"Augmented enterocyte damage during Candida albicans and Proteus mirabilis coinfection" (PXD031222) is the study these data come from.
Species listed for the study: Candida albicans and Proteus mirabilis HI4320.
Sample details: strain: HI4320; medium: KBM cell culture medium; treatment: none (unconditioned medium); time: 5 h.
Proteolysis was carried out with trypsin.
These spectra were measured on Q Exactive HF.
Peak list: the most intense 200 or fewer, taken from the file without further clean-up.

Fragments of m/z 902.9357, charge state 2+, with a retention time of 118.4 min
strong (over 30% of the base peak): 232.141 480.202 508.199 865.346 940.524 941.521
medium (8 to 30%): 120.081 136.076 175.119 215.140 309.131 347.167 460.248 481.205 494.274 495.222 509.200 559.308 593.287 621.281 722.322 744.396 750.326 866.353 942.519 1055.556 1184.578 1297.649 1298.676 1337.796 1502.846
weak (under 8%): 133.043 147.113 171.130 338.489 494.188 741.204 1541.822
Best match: [-17.0265]-QVC[+57.0215]HLEDPVGQVIDGR
Estimated confidence: 99%
Modified residues: cyclisation to pyroglutamate on the N-terminus and carbamidomethylation on C3; Elemental formula: C76H121N23O26S; Share of listed intensity explained: 80%; Backbone bonds with an ion: 9 of 15; Protein's organism: Proteus mirabilis; Precursor neutral mass: 1803.857 Da
What each peak is:
mz,ion
133.043,imm C(cam)
175.119,y1
232.141,y2
347.167,y3
460.248,y4
480.202,a4
481.205,a4 13C
495.222,int HLED
508.199,b4
509.200,b4 13C
593.287,a5
621.281,b5
744.396,y7
750.326,b6
865.346,b7
866.353,b7 13C
940.524,y9
941.521,y9 13C
942.519,y9 13C2
1055.556,y10
1184.578,y11
1297.649,y12